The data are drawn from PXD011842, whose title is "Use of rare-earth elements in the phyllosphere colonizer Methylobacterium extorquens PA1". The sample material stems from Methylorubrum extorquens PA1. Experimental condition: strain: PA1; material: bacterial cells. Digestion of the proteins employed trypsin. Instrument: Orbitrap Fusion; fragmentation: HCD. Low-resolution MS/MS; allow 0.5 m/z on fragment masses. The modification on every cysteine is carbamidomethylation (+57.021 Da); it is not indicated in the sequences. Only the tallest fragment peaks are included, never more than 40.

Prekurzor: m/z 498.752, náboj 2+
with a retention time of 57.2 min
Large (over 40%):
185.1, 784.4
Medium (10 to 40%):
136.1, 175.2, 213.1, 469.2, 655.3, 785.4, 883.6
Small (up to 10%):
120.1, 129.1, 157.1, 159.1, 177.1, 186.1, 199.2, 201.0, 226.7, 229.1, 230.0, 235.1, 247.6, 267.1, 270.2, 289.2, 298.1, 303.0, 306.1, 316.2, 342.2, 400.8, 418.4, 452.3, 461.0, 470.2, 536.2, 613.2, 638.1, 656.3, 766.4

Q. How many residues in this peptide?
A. Peptide length = 7 residues.

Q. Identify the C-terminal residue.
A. Arginine, symbol R.

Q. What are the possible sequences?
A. LVEWYMR, 99%

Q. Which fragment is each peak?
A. 175.2 (y1); 306.1 (y2); 469.2 (y3); 655.3 (y4); 784.4 (y5); 883.6 (y6); 213.1 (b2); 342.2 (b3); 157.1 (y1-H2O); 289.2 (y2-NH3); 452.3 (y3-NH3); 766.4 (y5-H2O); 185.1 (a2); 136.1 (Imm-Y); 159.1 (Imm-W); 470.2 (y3 isotope); 656.3 (y4 isotope); 785.4 (y5 isotope)